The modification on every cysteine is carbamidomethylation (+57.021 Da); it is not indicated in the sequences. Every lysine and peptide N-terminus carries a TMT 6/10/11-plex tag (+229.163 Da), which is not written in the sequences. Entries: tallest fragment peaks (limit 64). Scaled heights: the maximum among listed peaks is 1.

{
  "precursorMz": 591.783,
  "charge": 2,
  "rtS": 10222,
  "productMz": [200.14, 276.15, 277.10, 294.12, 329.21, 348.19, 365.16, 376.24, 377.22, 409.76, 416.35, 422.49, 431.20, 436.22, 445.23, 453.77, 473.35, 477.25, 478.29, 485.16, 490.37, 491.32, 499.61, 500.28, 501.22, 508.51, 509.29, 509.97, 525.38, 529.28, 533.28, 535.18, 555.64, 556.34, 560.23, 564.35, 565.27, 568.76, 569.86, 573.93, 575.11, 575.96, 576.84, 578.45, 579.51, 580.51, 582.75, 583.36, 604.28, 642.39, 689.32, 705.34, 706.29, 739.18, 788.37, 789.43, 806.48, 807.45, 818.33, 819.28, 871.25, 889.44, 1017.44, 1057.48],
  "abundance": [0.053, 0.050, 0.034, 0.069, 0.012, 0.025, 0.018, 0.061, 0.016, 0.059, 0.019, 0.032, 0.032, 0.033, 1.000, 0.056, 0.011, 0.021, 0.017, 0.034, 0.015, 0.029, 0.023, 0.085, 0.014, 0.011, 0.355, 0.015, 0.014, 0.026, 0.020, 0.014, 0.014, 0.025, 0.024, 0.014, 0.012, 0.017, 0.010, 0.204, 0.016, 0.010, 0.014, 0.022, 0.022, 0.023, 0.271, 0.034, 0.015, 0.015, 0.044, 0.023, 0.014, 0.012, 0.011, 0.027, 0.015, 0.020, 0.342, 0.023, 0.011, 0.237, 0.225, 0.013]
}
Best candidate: WGTDEAQF
Match probability: 99%
Monoisotopic mass: 1181.5556 Da | Intensity explained: 58% | Backbone bonds with an ion: 4 of 7 | Measured neutral mass: 1181.551 Da | Termini: one end was not made by the enzyme
Peak annotations:
a_2: 445.23
b_5: 818.33
p-H2O 2+: 582.75
b_6: 889.44
b_7: 1017.44
y_2: 294.12
y_2-H2O: 276.15
b_4: 689.32
b_3-H2O: 556.34
y_3-NH3: 348.19
b_5 13C: 819.28
y_4-NH3: 477.25

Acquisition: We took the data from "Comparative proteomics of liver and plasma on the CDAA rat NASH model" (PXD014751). The biological material was derived from Rattus norvegicus. Sample details: strain: Han Wistar (RjHan:WI); time: 12 weeks on diet; diet: CDAA and CSAA animals mixed in one TMT plex. Proteins were subjected to digestion with trypsin. Fragmentation by CID; spectra measured on Orbitrap Fusion Lumos. MS2 resolution: low (0.5 m/z tolerance).